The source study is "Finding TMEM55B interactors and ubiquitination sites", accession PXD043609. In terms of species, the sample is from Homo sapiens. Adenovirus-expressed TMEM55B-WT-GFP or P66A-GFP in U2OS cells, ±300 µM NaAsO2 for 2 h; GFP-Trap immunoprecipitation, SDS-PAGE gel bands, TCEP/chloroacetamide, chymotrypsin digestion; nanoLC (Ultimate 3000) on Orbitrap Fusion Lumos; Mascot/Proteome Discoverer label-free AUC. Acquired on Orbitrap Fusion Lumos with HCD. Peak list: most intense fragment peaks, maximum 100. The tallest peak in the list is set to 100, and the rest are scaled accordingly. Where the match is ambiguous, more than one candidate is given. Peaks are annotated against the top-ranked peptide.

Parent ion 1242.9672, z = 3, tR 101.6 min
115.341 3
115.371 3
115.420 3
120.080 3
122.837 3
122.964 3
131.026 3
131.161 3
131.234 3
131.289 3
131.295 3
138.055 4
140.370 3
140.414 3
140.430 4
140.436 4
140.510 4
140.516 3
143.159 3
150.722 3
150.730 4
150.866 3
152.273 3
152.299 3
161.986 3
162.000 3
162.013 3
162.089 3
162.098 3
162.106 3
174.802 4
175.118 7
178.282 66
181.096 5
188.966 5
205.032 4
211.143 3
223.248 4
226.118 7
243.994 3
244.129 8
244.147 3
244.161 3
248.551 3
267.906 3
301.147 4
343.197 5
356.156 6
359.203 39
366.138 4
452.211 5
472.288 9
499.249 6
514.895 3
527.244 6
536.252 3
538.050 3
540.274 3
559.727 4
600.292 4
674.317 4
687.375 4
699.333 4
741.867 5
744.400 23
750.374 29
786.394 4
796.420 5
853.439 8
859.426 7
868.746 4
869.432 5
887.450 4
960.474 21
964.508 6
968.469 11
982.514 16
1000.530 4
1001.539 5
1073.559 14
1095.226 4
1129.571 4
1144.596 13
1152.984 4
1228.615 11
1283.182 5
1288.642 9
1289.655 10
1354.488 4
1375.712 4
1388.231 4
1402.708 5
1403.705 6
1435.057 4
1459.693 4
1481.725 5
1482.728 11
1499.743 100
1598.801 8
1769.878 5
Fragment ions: 175.118 [y1 +R] | 359.203 [y3 +PS] | 472.288 [y4 +L] | 687.375 [y6 +SQ] | 744.400 [y7 +G] | 859.426 [y8 +D] | 960.474 [y9 +T] | 1073.559 [y10 +L] | 1144.596 [y11 +A] | 1288.642 [y13 +GS] | 1499.743 [y15 +PN] | 750.374 [y15²⁺] | 1598.801 [y16 +V] | 1769.878 [y18 +GN] | 244.129 [b3 +GSV] | 343.197 [b4 +V] | 786.394 [b9] | 887.450 [b10 +T] | 1000.530 [b11 +I] | 1375.712 [b14 +FLD] | 1481.725 [y15-H2O] | 1482.728 [y15-NH3] | 741.867 [y15-NH3²⁺] | 226.118 [b3-H2O] | 869.432 [b10-H2O] | 982.514 [b11-H2O] | 211.143 [int LP] | 356.156 [int PNGS] | 540.274 [int PNGSAL] | 120.080 [imm(F)] | 1001.539 [b11 isotope] | 1289.655 [y13 isotope]
Peptide call: GSVVSGGELTIFLDGPTVDLGNVPNGSALTDGSQLPSR
How sure: confident, 99%
Alternatives: none
Molecular formula: C160H260N44O58; Matched intensity: 54%; Bond coverage: 19 of 37; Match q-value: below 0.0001; Source protein: NEDD4-like E3 ubiquitin-protein ligase WWP2 (WWP2, O00308); Residues: 129-166; Protein's organism: Homo sapiens; Observed mass: 3725.880 Da; Order not fixed by the main ion series: G1-V3, S5-L9, F12-D14, G15-L20, G21-N22, P24-N25, G26-S27, S33-Q34, P36-S37